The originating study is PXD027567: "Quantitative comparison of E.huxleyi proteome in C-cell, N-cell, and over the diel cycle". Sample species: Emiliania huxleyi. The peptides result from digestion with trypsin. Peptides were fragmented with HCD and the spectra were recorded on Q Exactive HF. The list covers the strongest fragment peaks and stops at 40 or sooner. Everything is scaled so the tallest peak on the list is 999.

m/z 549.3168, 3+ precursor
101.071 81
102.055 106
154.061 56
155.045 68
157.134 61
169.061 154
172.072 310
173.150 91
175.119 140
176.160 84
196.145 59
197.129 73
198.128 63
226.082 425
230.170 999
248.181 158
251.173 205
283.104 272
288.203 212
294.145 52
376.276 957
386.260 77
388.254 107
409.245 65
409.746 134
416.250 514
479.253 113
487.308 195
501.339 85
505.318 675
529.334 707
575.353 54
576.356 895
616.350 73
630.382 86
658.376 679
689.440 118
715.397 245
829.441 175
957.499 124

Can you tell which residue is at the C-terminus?
Lysine (K).

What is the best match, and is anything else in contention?
(tmt)-WLEGNQLAEK(tmt) [firm]

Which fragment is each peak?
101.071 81 immonium Q
102.055 106 immonium E
154.061 56 n/a
155.045 68 n/a
157.134 61 n/a
169.061 154 n/a
172.072 310 internal-GN
173.150 91 n/a
175.119 140 n/a
176.160 84 n/a
196.145 59 n/a
197.129 73 n/a
198.128 63 n/a
226.082 425 n/a
230.170 999 cleaved tag
248.181 158 n/a
251.173 205 n/a
283.104 272 n/a
288.203 212 n/a
294.145 52 n/a
376.276 957 y1
386.260 77 n/a
388.254 107 a1
409.245 65 n/a
409.746 134 n/a
416.250 514 b1
479.253 113 n/a
487.308 195 y2-18
501.339 85 a2
505.318 675 y2
529.334 707 b2
575.353 54 n/a
576.356 895 y3
616.350 73 n/a
630.382 86 a3
658.376 679 b3
689.440 118 y4
715.397 245 b4
829.441 175 b5
957.499 124 b6

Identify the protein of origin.
Heat shock protein 70 (EMIHUDRAFT_441734, R1DD63), residues 586 to 595; the same sequence is also encoded elsewhere (other genes: 1).